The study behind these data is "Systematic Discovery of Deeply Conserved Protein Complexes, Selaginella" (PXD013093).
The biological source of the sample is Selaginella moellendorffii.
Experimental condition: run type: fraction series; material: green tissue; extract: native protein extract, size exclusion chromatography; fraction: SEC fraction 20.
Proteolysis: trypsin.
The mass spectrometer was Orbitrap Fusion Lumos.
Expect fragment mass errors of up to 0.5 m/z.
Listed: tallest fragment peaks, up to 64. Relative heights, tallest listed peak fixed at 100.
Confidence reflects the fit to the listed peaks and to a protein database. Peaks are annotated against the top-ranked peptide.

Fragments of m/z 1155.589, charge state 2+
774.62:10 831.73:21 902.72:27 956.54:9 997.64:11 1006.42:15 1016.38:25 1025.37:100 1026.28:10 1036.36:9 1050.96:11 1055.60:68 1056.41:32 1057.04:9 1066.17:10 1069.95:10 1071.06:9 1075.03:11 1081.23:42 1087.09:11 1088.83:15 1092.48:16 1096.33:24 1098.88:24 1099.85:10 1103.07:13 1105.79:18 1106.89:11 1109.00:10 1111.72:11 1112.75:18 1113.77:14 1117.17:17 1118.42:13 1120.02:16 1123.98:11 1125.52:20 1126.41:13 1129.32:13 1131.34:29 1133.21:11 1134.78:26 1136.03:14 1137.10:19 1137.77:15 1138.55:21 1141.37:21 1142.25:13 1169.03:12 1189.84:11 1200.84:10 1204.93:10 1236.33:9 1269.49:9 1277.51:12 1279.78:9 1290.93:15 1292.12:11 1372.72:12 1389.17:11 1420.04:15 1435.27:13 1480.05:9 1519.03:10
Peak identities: y20 2+ at 1025.37, y9 at 902.72, y21 2+ at 1098.88, y8 at 831.73, y13 at 1290.93, y14 at 1420.04, y11 at 1088.83, y12 at 1189.84, y13 iso1 at 1292.12, y15 at 1519.03, y7 at 774.62
Call: NFPQTGFVETTSVAGPGFINVK
Match probability: 0.90
Alternative assignments: none
PTMs: none | Elemental formula: C106H160N26O32 | Intensity explained: 24% | Bonds covered: 10 of 21 | Stretches of unproven order: P3-F7, S12-V13, P16-K22